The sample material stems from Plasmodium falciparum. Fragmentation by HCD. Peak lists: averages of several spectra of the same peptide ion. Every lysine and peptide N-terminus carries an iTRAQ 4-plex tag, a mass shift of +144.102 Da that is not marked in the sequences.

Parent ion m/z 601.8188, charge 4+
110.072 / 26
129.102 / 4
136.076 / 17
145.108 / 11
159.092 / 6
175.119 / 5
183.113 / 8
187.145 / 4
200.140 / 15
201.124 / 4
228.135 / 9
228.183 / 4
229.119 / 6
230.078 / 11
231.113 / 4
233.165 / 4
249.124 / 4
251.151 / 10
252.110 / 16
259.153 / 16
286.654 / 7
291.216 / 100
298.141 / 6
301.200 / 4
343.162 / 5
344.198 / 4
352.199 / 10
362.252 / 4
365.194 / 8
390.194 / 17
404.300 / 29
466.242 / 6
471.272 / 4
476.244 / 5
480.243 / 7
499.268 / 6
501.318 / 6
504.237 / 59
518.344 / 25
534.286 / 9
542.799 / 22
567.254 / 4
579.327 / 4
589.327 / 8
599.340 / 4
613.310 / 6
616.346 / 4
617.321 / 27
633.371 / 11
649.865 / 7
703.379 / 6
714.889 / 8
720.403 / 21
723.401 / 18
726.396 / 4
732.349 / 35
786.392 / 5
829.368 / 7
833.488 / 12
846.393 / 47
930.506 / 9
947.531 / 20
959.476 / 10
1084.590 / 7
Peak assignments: 291.216 is y1 +K, 404.300 is y2 +I, 518.344 is y3 +N, 633.371 is y4 +D, 720.403 is y5 +S, 833.488 is y6 +L, 947.531 is y7 +N, 1084.590 is y8 +H, 542.799 is y8(2+), 599.340 is y9(2+) +L, 649.865 is y10(2+) +T, 723.401 is y11(2+) +F, 259.153 is b1 +N, 390.194 is b2 +M, 504.237 is b3 +N, 617.321 is b4 +L, 732.349 is b5 +D, 846.393 is b6 +N, 959.476 is b7 +L, 786.392 is b12(2+), 501.318 is y3-17, 616.346 is y4-17, 703.379 is y5-17, 930.506 is y7-17, 534.286 is y8-17(2+), 714.889 is y11-17(2+), 829.368 is b6-17, 476.244 is a3, 589.327 is a4, 183.113 is int LS-18, 200.140 is int NL-28, 201.124 is int LS, 228.135 is int NL, 229.119 is int LD, 230.078 is int DN, 231.113 is int FT-18, 249.124 is int FT, 251.151 is int LH, 252.110 is int HN, 343.162 is int NLD, 352.199 is int TLH, 365.194 is int LHN, 466.242 is int TLHN, 499.268 is int FTLH, 110.072 is imm. H, 145.108 is cleaved tag
Best hit: NMNLDNLFTLHNLSDNIK (0.99)
Modifications: only the fixed ones | Elemental formula: C99[13C]6H170N28[15N]2O32S | Calculated monoisotopic mass: 2403.2460 Da | Share of listed intensity explained: 88% | Bond coverage: 17 of 17 | Residues whose order the peaks leave open: none